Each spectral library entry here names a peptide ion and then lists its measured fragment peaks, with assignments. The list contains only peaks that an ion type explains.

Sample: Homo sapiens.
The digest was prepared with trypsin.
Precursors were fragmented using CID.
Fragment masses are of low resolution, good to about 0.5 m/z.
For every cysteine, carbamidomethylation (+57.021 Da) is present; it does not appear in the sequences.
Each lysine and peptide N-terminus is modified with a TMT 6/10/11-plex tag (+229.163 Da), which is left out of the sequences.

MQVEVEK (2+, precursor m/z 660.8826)
333.4  31 = a1
361.3  62 = b1
376.3  63 = y1
377.3  23 = y1 iso1
461.4  27 = a2
489.2  91 = b2
490.1  22 = b2 iso1
505.4  67 = y2
560.4  38 = a3
588.2  71 = b3
604.2  87 = y3
605.1  25 = y3 iso1
652.2  100 = p-H2O++
717.5  90 = b4
733.4  81 = y4
734.5  19 = y4 iso1
832.4  58 = y5
943.6  40 = y6-NH3
945.7  56 = b6
960.7  63 = y6
Conf.: 0.99

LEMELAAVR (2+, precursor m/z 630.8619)
274.2  12 = y2
328.3  12 = y3-NH3
343.1  39 = b1
472.2  31 = b2
529.3  69 = y5
530.5  20 = y5 iso1
603.3  12 = b3
621.6  100 = p-H2O++
732.2  58 = b4
789.3  24 = y7
845.3  51 = b5
916.5  35 = b6
918.2  26 = y8
987.5  79 = b7
988.5  16 = b7 iso1
1086.6  18 = b8
Conf.: 0.99